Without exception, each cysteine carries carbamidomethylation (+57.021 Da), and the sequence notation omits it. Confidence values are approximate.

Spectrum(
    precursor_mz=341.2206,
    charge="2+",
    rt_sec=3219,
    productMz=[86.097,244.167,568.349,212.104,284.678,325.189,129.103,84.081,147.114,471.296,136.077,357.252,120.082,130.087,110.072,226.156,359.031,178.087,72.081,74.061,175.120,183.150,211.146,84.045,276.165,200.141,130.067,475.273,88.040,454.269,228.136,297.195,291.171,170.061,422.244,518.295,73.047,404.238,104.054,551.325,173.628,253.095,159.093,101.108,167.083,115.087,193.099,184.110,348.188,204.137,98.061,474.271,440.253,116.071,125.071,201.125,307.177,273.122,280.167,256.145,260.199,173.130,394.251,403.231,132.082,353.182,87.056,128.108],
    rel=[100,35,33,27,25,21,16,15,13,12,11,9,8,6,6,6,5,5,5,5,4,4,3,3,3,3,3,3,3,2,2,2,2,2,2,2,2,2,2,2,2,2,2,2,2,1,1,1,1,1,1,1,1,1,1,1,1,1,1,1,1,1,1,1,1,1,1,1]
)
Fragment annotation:
mz,ion
147.114,y1
244.167,y2
357.252,y3
98.061,b1
325.189,b4
129.103,y1-H2O
130.087,y1-NH3
307.177,b4-H2O
226.156,a3
297.195,a4
183.150,int LP-CO
211.146,int LP
228.136,int VGA
72.081,imm V
84.081,imm K-NH3
86.097,imm L/I
101.108,imm K
Ranked matches: {"(+26)-AVGALPK": "medium, 70%"}

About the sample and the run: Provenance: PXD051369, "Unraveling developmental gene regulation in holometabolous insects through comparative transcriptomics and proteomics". The sample was sourced from Bombyx mori. The sample: material: whole animal; time: egg, freshly laid (white); stage: egg. The enzyme used for digestion was trypsin. Acquisition details: instrument Orbitrap Exploris 480, fragmentation HCD.